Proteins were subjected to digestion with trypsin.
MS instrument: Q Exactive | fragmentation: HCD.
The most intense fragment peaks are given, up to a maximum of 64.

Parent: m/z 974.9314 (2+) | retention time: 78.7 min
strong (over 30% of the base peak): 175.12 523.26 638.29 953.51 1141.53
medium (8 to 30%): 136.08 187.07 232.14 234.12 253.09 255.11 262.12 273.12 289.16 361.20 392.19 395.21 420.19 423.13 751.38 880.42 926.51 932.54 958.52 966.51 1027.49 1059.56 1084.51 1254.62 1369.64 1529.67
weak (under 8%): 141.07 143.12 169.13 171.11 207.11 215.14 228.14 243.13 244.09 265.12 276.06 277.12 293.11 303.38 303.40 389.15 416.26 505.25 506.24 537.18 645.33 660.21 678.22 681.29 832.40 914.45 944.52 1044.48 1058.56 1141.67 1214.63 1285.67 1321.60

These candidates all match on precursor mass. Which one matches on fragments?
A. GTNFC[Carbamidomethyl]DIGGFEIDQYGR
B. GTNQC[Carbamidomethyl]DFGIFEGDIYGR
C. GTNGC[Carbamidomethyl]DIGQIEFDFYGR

A, that is, GTNFC[Carbamidomethyl]DIGGFEIDQYGR.

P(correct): 99%
Matched peaks: 1141.53 (y10) | 523.26 (y4) | 638.29 (y5) | 175.12 (y1) | 1084.51 (y9) | 395.21 (y3) | 1254.62 (y11) | 1369.64 (y12) | 1529.67 (y13) | 880.42 (y7) | 751.38 (y6) | 273.12 (b3) | 1027.49 (y8) | 255.11 (b3-H2O) | 420.19 (b4) | 232.14 (y2) | 392.19 (a4) | 423.13 (int(FC[Carbamidomethyl]D)) | 262.12 (int(NF)) | 234.12 (int(NF-CO)) | 136.08 (Imm-Y) | 537.18 (int(NFC[Carbamidomethyl]D)) | 243.13 (int(EI)) | 505.25 (y4-H2O) | 276.06 (int(C[Carbamidomethyl]D)) | 141.07 (b2-H2O) | 244.09 (int(DQ)) | 277.12 (int(FE)) | 215.14 (int(EI-CO)) | 143.12 (int(IG-CO)) | 171.11 (int(IG)) | 228.14 (int(IGG)) | 389.15 (int(C[Carbamidomethyl]DI)) | 506.24 (y4-NH3) | 678.22 (b6-NH3)